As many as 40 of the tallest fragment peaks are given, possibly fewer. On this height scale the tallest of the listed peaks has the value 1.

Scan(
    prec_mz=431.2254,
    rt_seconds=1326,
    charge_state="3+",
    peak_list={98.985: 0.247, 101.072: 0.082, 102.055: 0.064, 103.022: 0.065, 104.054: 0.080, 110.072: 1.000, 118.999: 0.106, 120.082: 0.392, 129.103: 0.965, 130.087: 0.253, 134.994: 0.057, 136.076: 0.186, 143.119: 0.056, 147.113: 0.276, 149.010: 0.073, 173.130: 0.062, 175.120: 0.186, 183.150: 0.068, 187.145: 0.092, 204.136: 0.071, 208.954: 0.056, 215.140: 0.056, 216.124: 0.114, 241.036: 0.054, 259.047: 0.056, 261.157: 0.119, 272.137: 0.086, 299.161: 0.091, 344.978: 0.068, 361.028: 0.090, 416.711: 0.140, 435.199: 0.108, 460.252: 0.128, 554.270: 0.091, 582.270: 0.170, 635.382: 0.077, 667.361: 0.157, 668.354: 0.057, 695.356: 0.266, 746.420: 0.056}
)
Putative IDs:
- RDYFLHAQGGK, firm, 99%
Bonds covered: 8 of 10
Observed mass: 1290.654 Da
Matched peaks: 101.072 imm Q, 110.072 imm H, 120.082 imm F, 129.103 y1-H2O, 130.087 y1-NH3, 136.076 imm Y, 147.113 y1, 204.136 y2, 261.157 y3, 272.137 b2, 299.161 y6^2, 416.711 b6^2, 435.199 b3, 460.252 y5, 582.270 b4, 667.361 a5, 695.356 b5

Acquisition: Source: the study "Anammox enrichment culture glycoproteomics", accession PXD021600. The study's record names Candidatus Kuenenia stuttgartensis and Candidatus Brocadia sapporoensis. Cleavage enzyme: trypsin. Mass spectrometer Q Exactive, fragmentation HCD.